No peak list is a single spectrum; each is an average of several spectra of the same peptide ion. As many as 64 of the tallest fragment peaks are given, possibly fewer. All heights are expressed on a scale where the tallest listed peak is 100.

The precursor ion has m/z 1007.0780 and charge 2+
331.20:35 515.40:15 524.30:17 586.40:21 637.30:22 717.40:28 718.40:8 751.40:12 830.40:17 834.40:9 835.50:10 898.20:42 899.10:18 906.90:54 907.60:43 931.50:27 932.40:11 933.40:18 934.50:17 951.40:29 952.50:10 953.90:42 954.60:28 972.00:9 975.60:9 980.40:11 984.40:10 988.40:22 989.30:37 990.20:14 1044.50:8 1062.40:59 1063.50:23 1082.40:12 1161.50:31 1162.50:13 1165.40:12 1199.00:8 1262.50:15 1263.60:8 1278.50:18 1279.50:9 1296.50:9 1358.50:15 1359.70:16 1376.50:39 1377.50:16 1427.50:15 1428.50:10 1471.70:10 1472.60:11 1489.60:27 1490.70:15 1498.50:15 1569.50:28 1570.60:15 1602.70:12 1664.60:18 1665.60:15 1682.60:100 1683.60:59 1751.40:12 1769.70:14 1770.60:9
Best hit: ISPIILNTVMTIMAALSPK (0.99)
Mods: none; Matched intensity: 69%; Residues the ladder does not order: I1-S2, P3-I4, A15-L16, P18-K19
Fragment ions:
1682.60 b16+
1062.40 y10+
1683.60 b16+ 13C
906.90 y17++
1376.50 y13+
331.20 y3+
1161.50 y11+
951.40 b9+
717.40 y7+
1489.60 y14+
931.50 y9+
1063.50 y10+ 13C
637.30 b6+
586.40 y6+
933.40 b9-H2O+
1278.50 b12-H2O+
524.30 b5+
830.40 y8+
1377.50 y13+ 13C
1358.50 y13-H2O+
1427.50 b13+
1262.50 y12+
1498.50 b14+
515.40 y5+
1490.70 y14+ 13C
1769.70 b17+
1162.50 y11+ 13C
1082.40 b10+
1165.40 b11-H2O+
751.40 b7+
1602.70 y15+
932.40 y9+ 13C
1472.60 y14-NH3+
1428.50 b13+ 13C
1471.70 y14-H2O+
835.50 b8-NH3+
952.50 b9+ 13C
834.40 b8-H2O+
1296.50 b12+
1279.50 b12-H2O+ 13C
1770.60 b17+ 13C
1263.60 y12+ 13C
718.40 y7+ 13C
1044.50 y10-H2O+

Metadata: Organism(s): Rattus norvegicus. How were the ions fragmented? By CID. Fragment tolerance: 0.5 m/z.